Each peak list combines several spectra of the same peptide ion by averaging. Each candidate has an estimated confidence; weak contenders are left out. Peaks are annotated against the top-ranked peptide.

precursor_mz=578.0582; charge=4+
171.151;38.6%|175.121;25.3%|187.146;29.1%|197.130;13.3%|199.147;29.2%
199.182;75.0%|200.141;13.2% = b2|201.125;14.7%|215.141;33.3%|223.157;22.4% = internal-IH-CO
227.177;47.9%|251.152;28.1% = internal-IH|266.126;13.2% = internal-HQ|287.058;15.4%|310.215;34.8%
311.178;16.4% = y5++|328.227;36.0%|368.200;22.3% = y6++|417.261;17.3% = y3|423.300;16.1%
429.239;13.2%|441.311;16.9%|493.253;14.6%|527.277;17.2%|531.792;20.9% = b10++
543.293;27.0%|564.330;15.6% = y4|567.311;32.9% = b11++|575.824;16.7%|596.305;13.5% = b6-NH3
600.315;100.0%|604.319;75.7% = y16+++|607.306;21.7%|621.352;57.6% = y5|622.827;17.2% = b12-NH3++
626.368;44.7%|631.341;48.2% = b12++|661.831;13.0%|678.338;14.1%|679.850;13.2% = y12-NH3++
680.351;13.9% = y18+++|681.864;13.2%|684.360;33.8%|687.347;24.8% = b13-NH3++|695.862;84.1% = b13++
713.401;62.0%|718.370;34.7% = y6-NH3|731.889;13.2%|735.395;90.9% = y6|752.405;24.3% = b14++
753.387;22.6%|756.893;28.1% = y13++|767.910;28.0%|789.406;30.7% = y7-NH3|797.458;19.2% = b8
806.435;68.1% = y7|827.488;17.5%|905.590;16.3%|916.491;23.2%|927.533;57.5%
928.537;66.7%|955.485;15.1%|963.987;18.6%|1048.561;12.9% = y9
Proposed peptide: KAAIDNAIHQAQELANGFNRK
Assignment confidence: 0.99
Molecular formula: C99H161N33O31
Explained intensity: 44%
Order taken from the database: K1-A2, I4-D5, N6-I8, H9-Q10, N19-K21

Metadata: The sample originates from Escherichia coli. Fragmented by HCD.